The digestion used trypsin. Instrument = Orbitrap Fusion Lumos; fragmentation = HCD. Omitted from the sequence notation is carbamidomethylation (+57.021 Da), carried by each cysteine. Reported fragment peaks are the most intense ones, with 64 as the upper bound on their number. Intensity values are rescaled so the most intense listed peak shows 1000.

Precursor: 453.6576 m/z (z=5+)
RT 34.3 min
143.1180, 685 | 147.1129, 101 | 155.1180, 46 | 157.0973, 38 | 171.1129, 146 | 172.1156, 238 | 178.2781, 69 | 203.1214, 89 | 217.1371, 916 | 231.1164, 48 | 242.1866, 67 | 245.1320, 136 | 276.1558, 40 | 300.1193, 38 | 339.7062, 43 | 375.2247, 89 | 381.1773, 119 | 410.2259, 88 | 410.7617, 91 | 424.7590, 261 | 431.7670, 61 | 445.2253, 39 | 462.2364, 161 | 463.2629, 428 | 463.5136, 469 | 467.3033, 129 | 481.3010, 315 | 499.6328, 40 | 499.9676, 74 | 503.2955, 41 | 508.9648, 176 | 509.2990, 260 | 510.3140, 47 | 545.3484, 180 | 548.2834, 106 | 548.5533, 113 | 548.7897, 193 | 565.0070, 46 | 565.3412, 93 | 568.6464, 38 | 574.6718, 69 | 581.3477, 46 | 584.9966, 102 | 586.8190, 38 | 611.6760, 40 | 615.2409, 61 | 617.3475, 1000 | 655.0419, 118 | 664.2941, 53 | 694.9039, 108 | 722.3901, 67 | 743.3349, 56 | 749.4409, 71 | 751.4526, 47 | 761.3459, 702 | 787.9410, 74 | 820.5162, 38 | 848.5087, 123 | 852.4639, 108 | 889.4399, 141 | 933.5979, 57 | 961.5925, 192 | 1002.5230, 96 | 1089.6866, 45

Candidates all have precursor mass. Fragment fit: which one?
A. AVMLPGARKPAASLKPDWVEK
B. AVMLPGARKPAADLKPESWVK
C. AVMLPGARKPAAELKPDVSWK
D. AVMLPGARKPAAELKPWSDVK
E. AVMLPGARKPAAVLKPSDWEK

E. Matched b and y ions stand at 8 for A, 7 for B, 6 for C, 6 for D and 14 for E.

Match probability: 99%
Fragment ions: 143.12 = a2; 147.11 = y1; 171.11 = b2; 276.16 = y2; 300.12 = internal-PSD; 381.18 = y6²⁺; 445.23 = y7²⁺; 462.24 = y3; 510.31 = internal-PGARK; 585.00 = y16³⁺; 586.82 = y10²⁺; 615.24 = internal-PSDWE; 617.35 = y17³⁺; 655.04 = y18³⁺; 664.29 = y5; 743.33 = y6-H2O; 761.35 = y6; 889.44 = y7; 1002.52 = y8